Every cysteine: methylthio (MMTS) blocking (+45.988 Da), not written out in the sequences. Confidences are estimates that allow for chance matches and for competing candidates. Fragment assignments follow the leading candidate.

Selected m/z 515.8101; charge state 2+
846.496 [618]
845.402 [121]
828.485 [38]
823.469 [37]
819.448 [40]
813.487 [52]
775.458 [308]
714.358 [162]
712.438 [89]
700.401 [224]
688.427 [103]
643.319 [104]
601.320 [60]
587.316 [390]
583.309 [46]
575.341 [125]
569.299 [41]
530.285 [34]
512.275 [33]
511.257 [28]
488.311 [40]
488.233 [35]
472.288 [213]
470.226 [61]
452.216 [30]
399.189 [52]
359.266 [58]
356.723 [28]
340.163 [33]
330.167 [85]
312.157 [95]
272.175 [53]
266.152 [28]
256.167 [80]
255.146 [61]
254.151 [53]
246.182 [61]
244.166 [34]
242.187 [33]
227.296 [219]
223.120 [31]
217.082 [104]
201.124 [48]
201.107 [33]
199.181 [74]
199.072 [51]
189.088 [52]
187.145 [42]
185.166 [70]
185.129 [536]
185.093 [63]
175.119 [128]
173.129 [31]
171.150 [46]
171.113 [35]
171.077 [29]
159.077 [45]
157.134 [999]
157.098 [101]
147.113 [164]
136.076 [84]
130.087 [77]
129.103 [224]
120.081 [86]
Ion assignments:
mz,ion
147.113,y_1 +K
246.182,y_2 +V
359.266,y_3 +L
488.311,y_4 +E
575.341,y_5 +S
688.427,y_6 +L
775.458,y_7 +S
846.496,y_8 +A
185.129,b_2 +AL
256.167,b_3 +A
129.103,y_1-18
130.087,y_1-17
828.485,y_8-18
157.134,a_2
159.077,internal AS
173.129,internal SL-28
189.088,internal SE-28
199.072,internal SE-18
201.124,internal SL
217.082,internal SE
312.157,internal LSE-18
330.167,internal LSE
Ranked matches: {"ALASLSELVK": 0.99}
Chemical formula: C46H83N11O15
Error: -1.3 ppm
Share of listed intensity explained: 55%
Cleavages seen: 8 of 9
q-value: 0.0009
Residues the ladder does not order: A1-L2

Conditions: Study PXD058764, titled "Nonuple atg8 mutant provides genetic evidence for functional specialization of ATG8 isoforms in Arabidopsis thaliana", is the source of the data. organism=Arabidopsis thaliana. Experimental condition: strain: Col-0; material: seedlings, 7-day-old; extract: streptavidin pull-down of biotinylated proteins, on-bead trypsin digest. The proteins underwent trypsin digestion. Acquired on Orbitrap Exploris 480 with HCD.